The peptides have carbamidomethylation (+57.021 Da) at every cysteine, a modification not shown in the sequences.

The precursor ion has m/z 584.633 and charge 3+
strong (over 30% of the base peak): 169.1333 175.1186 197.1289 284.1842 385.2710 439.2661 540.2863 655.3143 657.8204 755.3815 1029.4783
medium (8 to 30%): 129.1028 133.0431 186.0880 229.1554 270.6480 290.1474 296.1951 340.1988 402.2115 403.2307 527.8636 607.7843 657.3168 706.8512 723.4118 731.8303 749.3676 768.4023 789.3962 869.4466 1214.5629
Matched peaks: 175.1186 y(1) +R, 290.1474 y(2) +D, 403.2307 y(3) +L, 540.2863 y(4) +H, 270.6480 y(4)(2+), 655.3143 y(5) +D, 768.4023 y(6) +I, 869.4466 y(7) +T, 1029.4783 y(8) +C, 1214.5629 y(10) +GQ, 607.7843 y(10)(2+), 657.3168 y(11)(2+) +V, 706.8512 y(12)(2+) +V, 755.3815 y(13)(2+) +P, 340.1988 b(2) +K[GG]P, 439.2661 b(3) +V, 723.4118 b(6) +VGQ, 789.3962 b(13)(2+), 169.1333 int PV-CO, 186.0880 int GQ, 197.1289 int PV, 296.1951 int PVV, 133.0431 Imm-C(cam)
Best candidate: K[GG]PVVGQCTIDHLDR
Est. probability: 0.99
Elemental formula: C73H122N24O24S | Monoisotopic mass: 1750.8785 Da | Cleavages seen: 12 of 13 | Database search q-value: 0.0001 | Species: Mus musculus | Precursor neutral mass: 1750.877 Da | Order taken from the database: G5-Q6

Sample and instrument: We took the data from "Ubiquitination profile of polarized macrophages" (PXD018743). Material from Mus musculus was analysed. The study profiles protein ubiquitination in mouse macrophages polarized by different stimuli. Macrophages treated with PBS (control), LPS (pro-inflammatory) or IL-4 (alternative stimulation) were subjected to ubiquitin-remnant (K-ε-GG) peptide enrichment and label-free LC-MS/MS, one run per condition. Conditions of this sample: material: macrophages; treatment: lipopolysaccharide; extract: K-ε-GG ubiquitin remnant peptide enrichment. Digestion of the proteins employed trypsin. Tandem mass spectra were obtained on Q Exactive by means of HCD fragmentation.